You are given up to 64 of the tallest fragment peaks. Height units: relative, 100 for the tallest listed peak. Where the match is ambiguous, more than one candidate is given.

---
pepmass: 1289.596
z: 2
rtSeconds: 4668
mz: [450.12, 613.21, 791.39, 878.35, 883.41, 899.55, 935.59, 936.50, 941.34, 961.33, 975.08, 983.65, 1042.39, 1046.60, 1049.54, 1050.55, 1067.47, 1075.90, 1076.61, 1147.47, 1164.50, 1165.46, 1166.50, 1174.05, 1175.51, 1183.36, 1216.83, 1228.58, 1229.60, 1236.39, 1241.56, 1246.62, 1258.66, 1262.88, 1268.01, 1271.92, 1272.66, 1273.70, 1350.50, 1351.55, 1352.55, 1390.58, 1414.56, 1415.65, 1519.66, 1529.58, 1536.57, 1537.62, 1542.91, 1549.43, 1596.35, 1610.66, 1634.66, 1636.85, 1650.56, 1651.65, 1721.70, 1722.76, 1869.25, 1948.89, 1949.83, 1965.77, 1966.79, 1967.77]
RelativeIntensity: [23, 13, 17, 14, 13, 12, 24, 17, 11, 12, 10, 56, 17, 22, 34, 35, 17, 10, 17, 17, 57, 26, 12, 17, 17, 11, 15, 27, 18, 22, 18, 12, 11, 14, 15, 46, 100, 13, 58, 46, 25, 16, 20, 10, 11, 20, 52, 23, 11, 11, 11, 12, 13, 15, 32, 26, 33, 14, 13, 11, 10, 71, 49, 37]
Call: NVVDGQPFANWWDNGSNQVAFGR [very strong]
PTMs: none; Calculated monoisotopic mass: 2577.1785 Da; Intensity explained: 53%; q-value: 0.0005; Source protein: Alpha-amylase (Q7M328); Location: 399-421; Organism: Sus scrofa; Neutral mass: 2577.177 Da
Peaks accounted for: 450.12 -> y(4) | 791.39 -> y(7) | 878.35 -> y(8) | 1049.54 -> y(10) | 1164.50 -> y(11) | 1350.50 -> y(12) | 1536.57 -> y(13) | 1650.56 -> y(14) | 1721.70 -> y(15) | 1965.77 -> y(17) | 983.65 -> y(17)²⁺ | 1075.90 -> y(19)²⁺ | 613.21 -> b(6) | 1042.39 -> b(10) | 1228.58 -> b(11) | 1414.56 -> b(12) | 1529.58 -> b(13) | 1147.47 -> y(11)-NH3 | 1519.66 -> y(13)-NH3 | 1165.46 -> y(11) 13C | 1229.60 -> b(11) 13C | 1351.55 -> y(12) 13C | 1415.65 -> b(12) 13C | 1537.62 -> y(13) 13C | 1651.65 -> y(14) 13C | 1722.76 -> y(15) 13C | 1966.79 -> y(17) 13C

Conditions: The digest was prepared with trypsin. The peptide ions were fragmented by CID; the mass spectrometer was LTQ Orbitrap Velos. Low-resolution MS/MS; allow 0.5 m/z on fragment masses.